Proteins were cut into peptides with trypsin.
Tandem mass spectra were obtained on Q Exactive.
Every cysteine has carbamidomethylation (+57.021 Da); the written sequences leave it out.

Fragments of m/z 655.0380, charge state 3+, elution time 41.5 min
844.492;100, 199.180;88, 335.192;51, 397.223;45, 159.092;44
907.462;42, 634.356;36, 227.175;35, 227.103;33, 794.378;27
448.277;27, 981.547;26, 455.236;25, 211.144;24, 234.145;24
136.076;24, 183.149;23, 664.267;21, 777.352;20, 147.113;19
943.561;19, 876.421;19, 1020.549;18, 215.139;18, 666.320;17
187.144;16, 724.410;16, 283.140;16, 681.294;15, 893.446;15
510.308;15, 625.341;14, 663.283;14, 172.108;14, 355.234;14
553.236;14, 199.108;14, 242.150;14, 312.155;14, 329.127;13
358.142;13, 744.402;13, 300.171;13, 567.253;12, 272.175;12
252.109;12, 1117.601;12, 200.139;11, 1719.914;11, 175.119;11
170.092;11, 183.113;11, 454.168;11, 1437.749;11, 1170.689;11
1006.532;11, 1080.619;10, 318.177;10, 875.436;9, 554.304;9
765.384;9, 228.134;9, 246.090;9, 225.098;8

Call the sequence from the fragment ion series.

Neutral precursor mass: 1962.092 Da, from m/z 655.0380 at charge 3+.

The y series goes from the C-terminus, and its starting value is water plus a proton (19.018):
y1 147.113: +128.095 = K
y2 234.145: +87.032 = S
y3 335.192: +101.047 = T
y4 448.277: +113.085 = L/I
y5 634.356: +186.079 = W
y7 844.492: +210.136 = possibly L/I + P (order not shown)
y8 943.561: +99.069 = V
y10 1170.689: +227.128 = possibly A + R, or L/I + N, or Q + V (order not shown)
Interval from the last y ion to the full peptide (MH+): 792.41 = a gap that this step does not resolve

For the b series, read from the N-terminus and start from a proton (1.007):
b2 227.175: +226.168 = perhaps L/I + L/I
b3 355.234: +128.059 = Q
b ion 907.462: +552.228 = a gap that this step does not resolve
b ion 1020.549: +113.087 = L/I

b 355.234 plus y 1170.689 differs from the neutral mass plus two protons by 438.18 = a gap that this step does not resolve
b 907.462 plus y 1170.689 differs from the neutral mass plus two protons by 114.04 = N

These singly charged ions give only part of the sequence: <226.168>Q<438.18>NLV<210.136>WLTSK. Each L may be isoleucine.

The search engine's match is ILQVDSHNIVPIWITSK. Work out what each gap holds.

Gap 226.168 -> IL (226.168)
Gap 438.18 -> VDSH (438.186)
Gap 210.136 -> PI (210.137)
Calculated mass 1962.094 Da; observed 1962.092 Da.

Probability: 99%
Matched peaks:
844.492 → y7
199.180 → a2
335.192 → y3
397.223 → internal-PIW
907.462 → b8
634.356 → y5
227.175 → b2
448.277 → y4
211.144 → internal-PI
234.145 → y2
183.149 → internal-PI-28
147.113 → y1
943.561 → y8
1020.549 → b9
215.139 → internal-IT
187.144 → internal-IT-28
510.308 → internal-PIWI
355.234 → b3
242.150 → internal-LQ
300.171 → internal-IW
272.175 → internal-IW-28
252.109 → internal-HN
200.139 → internal-QV-28
1719.914 → y15-17
454.168 → internal-DSHN
1170.689 → y10
228.134 → internal-QV
225.098 → internal-SH